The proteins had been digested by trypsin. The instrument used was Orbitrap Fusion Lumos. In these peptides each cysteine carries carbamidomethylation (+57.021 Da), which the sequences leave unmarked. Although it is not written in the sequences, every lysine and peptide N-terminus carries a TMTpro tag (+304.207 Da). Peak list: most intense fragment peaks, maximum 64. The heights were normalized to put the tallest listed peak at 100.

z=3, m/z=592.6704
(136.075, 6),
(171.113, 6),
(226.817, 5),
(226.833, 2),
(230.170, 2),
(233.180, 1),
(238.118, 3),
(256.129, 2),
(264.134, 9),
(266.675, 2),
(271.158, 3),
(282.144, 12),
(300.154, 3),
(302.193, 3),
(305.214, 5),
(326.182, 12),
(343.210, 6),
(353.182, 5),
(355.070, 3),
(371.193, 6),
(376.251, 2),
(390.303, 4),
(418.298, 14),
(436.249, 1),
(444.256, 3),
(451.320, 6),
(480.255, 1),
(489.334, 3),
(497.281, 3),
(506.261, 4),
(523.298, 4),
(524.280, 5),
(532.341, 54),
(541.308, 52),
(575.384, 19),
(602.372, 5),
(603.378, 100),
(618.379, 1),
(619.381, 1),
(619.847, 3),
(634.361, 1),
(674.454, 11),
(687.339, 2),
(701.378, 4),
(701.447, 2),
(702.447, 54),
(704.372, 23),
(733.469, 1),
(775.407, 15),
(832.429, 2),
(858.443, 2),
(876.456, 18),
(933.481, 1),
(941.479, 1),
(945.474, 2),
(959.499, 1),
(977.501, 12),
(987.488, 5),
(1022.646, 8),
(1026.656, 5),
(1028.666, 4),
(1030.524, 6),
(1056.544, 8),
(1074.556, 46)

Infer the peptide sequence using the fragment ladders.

The precursor at m/z 592.6704 with charge 3+ has a neutral mass of 1774.989 Da.

y ions read from the C-terminal end; the starting point is water plus a proton (19.018):
y(n) 343.210: +324.192 = residues not identified by this step
y(n) 444.256: +101.046 = T
y(n) 541.308: +97.052 = P
y(n) 704.372: +163.064 = Y
y(n) 775.407: +71.035 = A
y(n) 876.456: +101.049 = T
y(n) 977.501: +101.045 = T
y(n) 1074.556: +97.055 = P
Step from the last y ion to MH+: 701.44 = residues not identified by this step

The b-ion series, read from the N-terminus, with a start of 1.007 (one proton):
b1 418.298: +417.291 = L/I with the terminal +304.21
b2 532.341: +114.043 = N
b3 603.378: +71.037 = A
b4 702.447: +99.069 = V

These singly charged ions give only part of the sequence: LNAVPTTAYPT[324.192]. Any L could be I.

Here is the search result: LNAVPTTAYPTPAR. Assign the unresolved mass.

324.192: PAR, 324.191 by calculation
Peptide mass: 1774.990 Da (calculated).

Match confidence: 0.99
Peak assignments: 343.210 y3, 444.256 y4, 541.308 y5, 271.158 y5++, 704.372 y6, 775.407 y7, 876.456 y8, 977.501 y9, 1074.556 y10, 418.298 b1, 532.341 b2, 603.378 b3, 702.447 b4, 326.182 y3-NH3, 523.298 y5-H2O, 524.280 y5-NH3, 687.339 y6-NH3, 858.443 y8-H2O, 959.499 y9-H2O, 480.255 y9-H2O++, 1056.544 y10-H2O, 390.303 a1, 575.384 a3, 674.454 a4, 171.113 AV internal, 282.144 PTT-H2O internal, 300.154 PTT internal, 371.193 PTTA internal, 136.075 immonium Y, 305.214 whole tag